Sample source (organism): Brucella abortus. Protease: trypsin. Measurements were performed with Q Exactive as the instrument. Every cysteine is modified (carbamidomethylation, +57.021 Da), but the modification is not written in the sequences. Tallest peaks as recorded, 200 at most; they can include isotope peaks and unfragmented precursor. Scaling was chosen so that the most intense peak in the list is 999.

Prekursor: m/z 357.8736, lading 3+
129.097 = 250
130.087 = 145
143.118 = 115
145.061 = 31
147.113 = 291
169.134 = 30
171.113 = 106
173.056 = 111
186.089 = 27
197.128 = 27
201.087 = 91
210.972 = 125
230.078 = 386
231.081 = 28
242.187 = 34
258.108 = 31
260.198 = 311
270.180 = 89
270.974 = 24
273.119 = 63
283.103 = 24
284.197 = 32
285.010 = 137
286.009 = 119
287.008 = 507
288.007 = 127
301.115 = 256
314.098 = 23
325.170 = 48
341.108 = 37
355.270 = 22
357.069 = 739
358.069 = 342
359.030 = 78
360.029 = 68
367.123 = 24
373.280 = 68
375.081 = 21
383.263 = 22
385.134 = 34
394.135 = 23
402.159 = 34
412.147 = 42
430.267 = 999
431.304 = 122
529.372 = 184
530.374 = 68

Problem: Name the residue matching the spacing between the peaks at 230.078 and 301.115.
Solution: gap=71.037; residue=alanine (A); residue mass=71.037

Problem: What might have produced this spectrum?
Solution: DGGAEIVGLLK
Match confidence: 99%

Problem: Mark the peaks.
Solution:
130.087: y1-17
145.061: a2
147.113: y1
173.056: b2
186.089: internal GGA
230.078: b3
231.081: b3 M+1
242.187: y2-18
258.108: internal GAE
260.198: y2
270.180: internal IVG
273.119: a4
283.103: b4-18
284.197: internal GLL
301.115: b4
355.270: y3-18
373.280: y3
383.263: internal IVGL
412.147: b5-18
529.372: y5
530.374: y5 M+1

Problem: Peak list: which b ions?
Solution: b2, b3 and b4.

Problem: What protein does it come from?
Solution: Malate dehydrogenase (mdh, Q57AX1), residues 217 to 227.

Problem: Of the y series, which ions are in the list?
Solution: y1, y2, y3 and y5.